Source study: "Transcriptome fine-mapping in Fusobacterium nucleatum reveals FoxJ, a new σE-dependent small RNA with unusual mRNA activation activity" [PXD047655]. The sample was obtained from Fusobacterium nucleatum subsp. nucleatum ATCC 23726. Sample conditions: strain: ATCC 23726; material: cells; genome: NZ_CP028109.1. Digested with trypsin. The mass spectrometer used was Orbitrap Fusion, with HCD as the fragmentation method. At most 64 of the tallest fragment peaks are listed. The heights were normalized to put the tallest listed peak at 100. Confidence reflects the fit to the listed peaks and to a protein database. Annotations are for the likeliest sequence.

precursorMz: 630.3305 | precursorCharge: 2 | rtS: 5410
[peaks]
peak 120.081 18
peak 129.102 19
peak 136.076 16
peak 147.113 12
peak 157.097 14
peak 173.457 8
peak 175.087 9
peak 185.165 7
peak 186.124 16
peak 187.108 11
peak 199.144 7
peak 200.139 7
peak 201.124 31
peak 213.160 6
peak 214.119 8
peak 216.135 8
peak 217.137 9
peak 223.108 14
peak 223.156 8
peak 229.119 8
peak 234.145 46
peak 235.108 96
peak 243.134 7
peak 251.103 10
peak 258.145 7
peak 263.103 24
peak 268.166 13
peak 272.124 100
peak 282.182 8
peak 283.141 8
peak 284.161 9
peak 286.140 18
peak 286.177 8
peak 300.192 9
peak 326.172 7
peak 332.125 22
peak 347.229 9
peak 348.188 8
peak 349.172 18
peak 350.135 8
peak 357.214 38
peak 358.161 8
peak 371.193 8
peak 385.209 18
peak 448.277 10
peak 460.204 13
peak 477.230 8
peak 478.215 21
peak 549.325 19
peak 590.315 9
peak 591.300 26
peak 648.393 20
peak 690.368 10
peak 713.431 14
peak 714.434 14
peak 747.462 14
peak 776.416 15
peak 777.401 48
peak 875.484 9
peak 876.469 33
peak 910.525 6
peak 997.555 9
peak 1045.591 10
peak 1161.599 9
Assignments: 147.113: y1, 234.145: y2, 347.229: y3, 448.277: y4, 549.325: y5, 648.393: y6, 747.462: y7, 910.525: y8, 997.555: y9, 263.103: b2, 350.135: b3, 129.102: y1-H2O, 216.135: y2-H2O, 332.125: b3-H2O, 235.108: a2, 282.182: internal-VVT-H2O, 300.192: internal-VVT, 120.081: Imm-F, 136.076: Imm-Y
Candidate: DFSYVVTTISK [firm]
Molecular formula: C58H90N12O19; Species: Fusobacterium nucleatum; Order not shown by the fragments: D1-F2
Another precursor seems to contribute: VGDIVSVIENSK (2+), giving 157.097: b2, 272.124: b3, 348.188: y3, 385.209: b4, 477.230: y4, 590.315: y5, 776.416: y7, 875.484: y8